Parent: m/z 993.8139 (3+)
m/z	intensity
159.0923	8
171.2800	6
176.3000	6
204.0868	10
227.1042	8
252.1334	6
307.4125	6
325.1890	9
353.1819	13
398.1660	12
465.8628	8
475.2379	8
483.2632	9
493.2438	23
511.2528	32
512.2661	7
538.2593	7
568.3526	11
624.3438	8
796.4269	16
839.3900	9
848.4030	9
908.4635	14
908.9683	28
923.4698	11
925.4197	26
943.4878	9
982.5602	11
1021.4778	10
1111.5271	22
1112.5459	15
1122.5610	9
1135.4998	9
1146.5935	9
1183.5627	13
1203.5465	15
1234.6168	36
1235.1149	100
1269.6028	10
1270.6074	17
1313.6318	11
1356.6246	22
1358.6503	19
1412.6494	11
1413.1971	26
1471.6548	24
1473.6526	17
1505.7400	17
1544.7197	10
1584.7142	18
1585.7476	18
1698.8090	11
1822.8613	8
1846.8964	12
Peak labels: 227.1042 -> int. PQ[Deamidated]; 252.1334 -> b3; 325.1890 -> a4; 353.1819 -> b4; 493.2438 -> b6-H2O; 511.2528 -> b6; 538.2593 -> y4; 925.4197 -> y7; 1111.5271 -> y9; 1235.1149 -> y22^2+; 1269.6028 -> y11; 1270.6074 -> y23^2+; 1356.6246 -> y12; 1413.1971 -> y26^2+; 1471.6548 -> y13; 1584.7142 -> y14
Interpretation: GPPTSAPQ[Deamidated]GDLLFLLDSSASVSHYEFSR
How sure: 30%
Other candidates: GPPTSAPQGDLLFLLDSSASVSHYEFSR with an M+1 precursor, probability 10%; anything else, probability 60%
The 1 Da shift has two readings: isotope or deamidation.

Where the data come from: Organism of origin: Sus scrofa. Sample conditions: material: vocal fold; treatment: decellularized. Protein digestion was performed with trypsin. Acquisition was done on Orbitrap Fusion.